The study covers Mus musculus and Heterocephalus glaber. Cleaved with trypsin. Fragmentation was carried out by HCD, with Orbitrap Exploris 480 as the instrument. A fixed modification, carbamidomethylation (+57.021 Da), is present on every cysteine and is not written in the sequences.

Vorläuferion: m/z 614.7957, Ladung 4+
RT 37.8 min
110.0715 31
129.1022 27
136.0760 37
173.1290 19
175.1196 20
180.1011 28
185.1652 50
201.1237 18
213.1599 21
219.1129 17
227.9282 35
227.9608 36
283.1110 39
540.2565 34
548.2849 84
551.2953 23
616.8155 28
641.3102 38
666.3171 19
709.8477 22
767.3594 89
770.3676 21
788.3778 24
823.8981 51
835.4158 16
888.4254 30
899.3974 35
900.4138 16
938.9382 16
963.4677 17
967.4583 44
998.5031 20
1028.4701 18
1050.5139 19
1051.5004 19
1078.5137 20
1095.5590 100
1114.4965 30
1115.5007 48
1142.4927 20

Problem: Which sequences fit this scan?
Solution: VLM(+15.99)YGTELDADHPGFKDNVYR
Assignment confidence: 0.99

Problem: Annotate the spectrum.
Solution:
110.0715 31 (immonium H)
129.1022 27 (?)
136.0760 37 (immonium Y)
173.1290 19 (?)
175.1196 20 (y1)
180.1011 28 (?)
185.1652 50 (a2)
201.1237 18 (?)
213.1599 21 (b2)
219.1129 17 (?)
227.9282 35 (?)
227.9608 36 (?)
283.1110 39 (?)
540.2565 34 (?)
548.2849 84 (y9²⁺)
551.2953 23 (y4)
616.8155 28 (y10²⁺)
641.3102 38 (?)
666.3171 19 (y5)
709.8477 22 (y12²⁺)
767.3594 89 (y13²⁺)
770.3676 21 (?)
788.3778 24 (?)
823.8981 51 (y14²⁺)
835.4158 16 (?)
888.4254 30 (y15²⁺)
899.3974 35 (?)
900.4138 16 (?)
938.9382 16 (y16²⁺)
963.4677 17 (?)
967.4583 44 (y17²⁺)
998.5031 20 (y8)
1028.4701 18 (?)
1050.5139 19 (?)
1051.5004 19 (?)
1078.5137 20 (?)
1095.5590 100 (y9)
1114.4965 30 (?)
1115.5007 48 (?)
1142.4927 20 (?)

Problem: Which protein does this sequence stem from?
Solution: Tryptophan 5-hydroxylase 2 (Tph2, Q8CGV2, Mus musculus), residues 166 to 186 (not unique: other genes encoding it, 2).

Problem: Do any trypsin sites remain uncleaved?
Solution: missed=1; after K16.

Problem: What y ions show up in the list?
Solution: y1, y4, y5, y8, y9, y10, y12, y13, y14, y15, y16 and y17.

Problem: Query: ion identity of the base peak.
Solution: What appears at m/z 1095.5590 is y9, namely the last 9 residues (PGFKDNVYR), charge 1+.